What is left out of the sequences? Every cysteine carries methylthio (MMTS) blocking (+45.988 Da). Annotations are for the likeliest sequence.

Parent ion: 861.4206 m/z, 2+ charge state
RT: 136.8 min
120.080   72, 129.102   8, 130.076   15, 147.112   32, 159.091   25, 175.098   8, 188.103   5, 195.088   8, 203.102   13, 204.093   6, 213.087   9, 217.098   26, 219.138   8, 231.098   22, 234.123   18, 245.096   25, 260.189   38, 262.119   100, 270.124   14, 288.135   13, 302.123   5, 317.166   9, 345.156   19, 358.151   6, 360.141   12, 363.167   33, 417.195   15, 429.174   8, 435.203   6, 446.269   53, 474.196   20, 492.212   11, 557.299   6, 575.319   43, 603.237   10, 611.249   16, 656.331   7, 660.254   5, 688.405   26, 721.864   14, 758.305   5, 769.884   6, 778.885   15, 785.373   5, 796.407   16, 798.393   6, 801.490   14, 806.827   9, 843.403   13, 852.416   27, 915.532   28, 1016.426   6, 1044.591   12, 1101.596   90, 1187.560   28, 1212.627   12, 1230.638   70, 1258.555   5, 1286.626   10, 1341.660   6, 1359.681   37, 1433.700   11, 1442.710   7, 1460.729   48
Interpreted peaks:
y1 +K	147.112
y4 +EWI	575.319
y5 +L	688.405
y6 +L	801.490
y7 +N	915.532
y9 +GE	1101.596
y10 +E	1230.638
y11 +E	1359.681
y12 +T	1460.729
b2 +FN	262.119
b3 +T	363.167
b4 +E	492.212
y1-H2O	129.102
y10-H2O	1212.627
y11-H2O	1341.660
y12-H2O	1442.710
y12-H2O++	721.864
y13-H2O++	778.885
b3-H2O	345.156
b4-H2O	474.196
b5-H2O	603.237
b9-H2O	1016.426
b11-H2O	1258.555
a2	234.123
precursor-H2O++	852.416
internal TE-CO	203.102
internal TE-H2O	213.087
internal TE	231.098
internal TEE	360.141
immonium F	120.080
immonium W	159.091
Candidates, best first:
1. FNTEEGENLLEWIK (99%)
Mods: none; Calculated monoisotopic mass: 1720.8308 Da; Intensity explained: 67%; Backbone bonds with an ion: 9 of 13; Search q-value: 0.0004; Protein's organism: Heligmosomoides polygyrus; Precursor neutral mass: 1720.827 Da

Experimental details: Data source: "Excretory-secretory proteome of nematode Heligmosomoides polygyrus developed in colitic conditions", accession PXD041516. The sample was obtained from Heligmosomoides polygyrus bakeri. Proteolysis: trypsin. What were the spectra measured on? LTQ Orbitrap Elite.